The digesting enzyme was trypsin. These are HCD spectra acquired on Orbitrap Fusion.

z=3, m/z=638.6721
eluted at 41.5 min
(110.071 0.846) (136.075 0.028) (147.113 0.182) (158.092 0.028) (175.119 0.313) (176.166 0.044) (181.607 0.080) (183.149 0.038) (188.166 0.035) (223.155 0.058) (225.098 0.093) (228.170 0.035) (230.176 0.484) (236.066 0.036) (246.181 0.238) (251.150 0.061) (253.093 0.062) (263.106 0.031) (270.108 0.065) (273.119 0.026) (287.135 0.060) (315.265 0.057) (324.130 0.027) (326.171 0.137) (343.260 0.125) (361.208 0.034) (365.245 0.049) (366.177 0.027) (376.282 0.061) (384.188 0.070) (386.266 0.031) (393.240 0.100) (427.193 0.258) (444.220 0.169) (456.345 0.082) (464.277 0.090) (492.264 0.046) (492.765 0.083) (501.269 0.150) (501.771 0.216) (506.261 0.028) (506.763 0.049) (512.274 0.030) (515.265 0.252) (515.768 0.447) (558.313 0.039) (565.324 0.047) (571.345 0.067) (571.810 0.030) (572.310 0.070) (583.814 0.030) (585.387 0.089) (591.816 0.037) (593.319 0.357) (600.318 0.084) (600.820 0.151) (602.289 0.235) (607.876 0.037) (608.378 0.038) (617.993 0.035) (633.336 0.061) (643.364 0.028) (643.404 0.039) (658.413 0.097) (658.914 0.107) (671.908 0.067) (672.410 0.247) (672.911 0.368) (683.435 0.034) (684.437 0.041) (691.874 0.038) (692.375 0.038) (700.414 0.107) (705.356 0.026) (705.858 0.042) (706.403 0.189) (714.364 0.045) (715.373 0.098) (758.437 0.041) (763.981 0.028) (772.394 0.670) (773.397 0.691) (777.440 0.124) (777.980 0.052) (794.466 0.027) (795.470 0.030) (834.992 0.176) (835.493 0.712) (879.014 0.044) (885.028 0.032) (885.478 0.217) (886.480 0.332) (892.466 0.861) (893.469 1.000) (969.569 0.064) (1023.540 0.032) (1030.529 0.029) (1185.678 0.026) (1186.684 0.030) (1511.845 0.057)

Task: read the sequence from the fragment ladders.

Precursor at m/z 638.6721 and 3+, hence neutral mass 1912.994 Da.

y series from the C-terminal end, starting value H2O + H+ (19.018):
y1 175.119: +156.101 = R
y? 444.220: +269.101 = an unassigned stretch
y? 515.265: +71.045 = A
y? 602.289: +87.024 = S
y? 715.373: +113.084 = L/I
y? 772.394: +57.021 = G
y? 885.478: +113.084 = L/I
From the final y ion to the full peptide (MH+): 1028.52 = an unassigned stretch

b ions in order from the N-terminus, measured from a proton (1.007):
b1 393.240: +392.233 = Y with the terminal +229.16
b2 464.277: +71.037 = A
b3 593.319: +129.042 = E
b4 706.403: +113.084 = L/I
b5 777.440: +71.037 = A
b6 892.466: +115.026 = D

b 892.466 plus y 885.478 differs from the neutral mass plus two protons by 137.07 = H

Sequence with mass gaps: [TMT6plex]-YAELADHLGLSA<269.101>R. I and L are not distinguished.

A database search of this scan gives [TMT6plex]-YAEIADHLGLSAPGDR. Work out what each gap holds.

Gap 269.101 -> PGD (269.101)
Whole peptide: calculated 1912.985 Da, measured 1912.994.

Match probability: 99%
Fragment ions: {"y1": 175.119, "y4": 444.220, "y5": 515.265, "y6": 602.289, "y7": 715.373, "y8": 772.394, "y9": 885.478, "b1": 393.240, "b2": 464.277, "b3": 593.319, "b4": 706.403, "b5": 777.440, "b6": 892.466, "b8(2+)": 571.810, "b9(2+)": 600.318, "y1-NH3": 158.092, "y2-NH3": 273.119, "y4-NH3": 427.193, "b7-H2O(2+)": 506.261, "a1": 365.245, "a3": 565.324, "int. PGD": 270.108, "int. ADH": 324.130, "int. DHL": 366.177, "H immonium": 110.071, "Y immonium": 136.075}